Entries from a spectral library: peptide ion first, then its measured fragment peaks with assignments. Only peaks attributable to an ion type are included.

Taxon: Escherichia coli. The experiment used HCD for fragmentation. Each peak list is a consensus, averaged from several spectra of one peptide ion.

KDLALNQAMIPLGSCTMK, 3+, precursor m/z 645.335
147.113(16) <y1>
244.130(8) <b2>
268.166(7) <internal-PLG>
328.192(9) <b6++>
392.222(14) <b7++>
418.703(24) <y8++>
428.250(15) <b4>
541.336(14) <b5>
626.264(43) <y6>
739.345(23) <y7>
783.441(16) <b7>
836.400(100) <y8>
854.474(29) <b8>
949.492(8) <y9>
968.493(8) <b9-NH3>
985.516(30) <b9>
Assignment confidence: secure